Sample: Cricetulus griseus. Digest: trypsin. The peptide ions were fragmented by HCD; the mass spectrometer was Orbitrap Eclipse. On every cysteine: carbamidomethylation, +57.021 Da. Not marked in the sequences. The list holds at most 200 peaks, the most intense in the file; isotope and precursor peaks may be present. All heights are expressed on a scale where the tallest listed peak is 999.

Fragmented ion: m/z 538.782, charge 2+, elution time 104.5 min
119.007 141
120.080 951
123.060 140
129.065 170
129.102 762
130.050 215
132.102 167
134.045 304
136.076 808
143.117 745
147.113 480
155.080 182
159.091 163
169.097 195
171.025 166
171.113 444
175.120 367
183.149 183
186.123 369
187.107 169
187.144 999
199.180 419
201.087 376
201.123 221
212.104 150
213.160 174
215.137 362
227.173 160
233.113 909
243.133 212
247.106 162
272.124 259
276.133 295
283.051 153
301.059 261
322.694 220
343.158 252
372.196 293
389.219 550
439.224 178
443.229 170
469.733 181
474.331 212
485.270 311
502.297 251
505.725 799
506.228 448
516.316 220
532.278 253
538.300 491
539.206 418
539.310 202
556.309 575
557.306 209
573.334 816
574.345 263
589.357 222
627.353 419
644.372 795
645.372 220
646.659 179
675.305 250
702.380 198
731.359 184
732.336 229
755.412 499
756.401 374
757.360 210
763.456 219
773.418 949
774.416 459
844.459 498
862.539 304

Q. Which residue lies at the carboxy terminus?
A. Aspartate, i.e. D.

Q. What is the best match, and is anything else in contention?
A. QFLLAAEAVD
Estimated confidence: 0.99

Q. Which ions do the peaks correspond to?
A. 120.080 (immonium F), 134.045 (y1), 233.113 (y2), 272.124 (int AAE), 276.133 (b2), 343.158 (int AAEA), 372.196 (b3-NH3), 389.219 (b3), 485.270 (b4-NH3), 502.297 (b4), 556.309 (b5-NH3), 573.334 (b5), 627.353 (b6-NH3), 644.372 (b6), 645.372 (b6 M+1), 755.412 (b7-H2O), 756.401 (b7-NH3), 773.418 (b7), 774.416 (b7 M+1), 844.459 (b8)

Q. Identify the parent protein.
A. Protein disulfide-isomerase (P4HB, Q8R4U2), residues 173 to 182; the same sequence is also encoded elsewhere (other genes: 2).

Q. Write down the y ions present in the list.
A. y1 and y2.

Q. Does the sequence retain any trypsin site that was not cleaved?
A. There are none.